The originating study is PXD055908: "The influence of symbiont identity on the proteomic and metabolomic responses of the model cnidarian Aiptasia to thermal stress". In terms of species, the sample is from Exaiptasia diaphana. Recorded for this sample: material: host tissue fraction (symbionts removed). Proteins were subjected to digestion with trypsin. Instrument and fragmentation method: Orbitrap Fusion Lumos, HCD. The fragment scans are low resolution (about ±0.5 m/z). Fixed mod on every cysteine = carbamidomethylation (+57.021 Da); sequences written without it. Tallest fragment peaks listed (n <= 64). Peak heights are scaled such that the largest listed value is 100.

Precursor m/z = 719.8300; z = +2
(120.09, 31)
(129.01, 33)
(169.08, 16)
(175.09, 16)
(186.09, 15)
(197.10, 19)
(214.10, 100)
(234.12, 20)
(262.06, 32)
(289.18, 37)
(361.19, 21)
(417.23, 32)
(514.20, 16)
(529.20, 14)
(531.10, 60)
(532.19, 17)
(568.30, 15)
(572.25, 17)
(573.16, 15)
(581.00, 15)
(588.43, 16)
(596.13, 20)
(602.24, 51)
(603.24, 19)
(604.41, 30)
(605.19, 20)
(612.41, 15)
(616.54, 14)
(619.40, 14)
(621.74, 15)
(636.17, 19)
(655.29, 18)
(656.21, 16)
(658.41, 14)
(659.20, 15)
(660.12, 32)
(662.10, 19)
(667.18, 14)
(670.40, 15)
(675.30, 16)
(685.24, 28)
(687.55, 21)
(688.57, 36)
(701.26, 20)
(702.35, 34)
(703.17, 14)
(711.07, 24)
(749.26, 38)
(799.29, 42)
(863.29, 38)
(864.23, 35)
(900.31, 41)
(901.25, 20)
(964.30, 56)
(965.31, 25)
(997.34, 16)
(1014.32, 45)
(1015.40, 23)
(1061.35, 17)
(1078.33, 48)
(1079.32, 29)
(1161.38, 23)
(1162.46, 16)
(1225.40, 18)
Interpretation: VNFNTNM[Oxidation]ANQGGR (high)
Modifications: oxidation on M7
Formula: C57H91N21O21S
Calculated mass: 1437.6419 Da
Share of listed intensity explained: 45%
Cleavages seen: 11 of 12
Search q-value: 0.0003
Taxon: Exaiptasia diaphana
Fragment ions:
b2 214.10
y5 531.10
y9 964.30
y6 602.24
y10 1078.33
y8 863.29
y7 749.26
y3 289.18
y4 417.23
imm(F) 120.09
y10 isotope 1079.32
y9 isotope 965.31
prec-18^2 711.07
b3 361.19
b2-17 197.10
y6 isotope 603.24
y11 1225.40
y10-17 1061.35
y5 isotope 532.19
y5-17 514.20
y1 175.09
a2 186.09
y12^2 670.40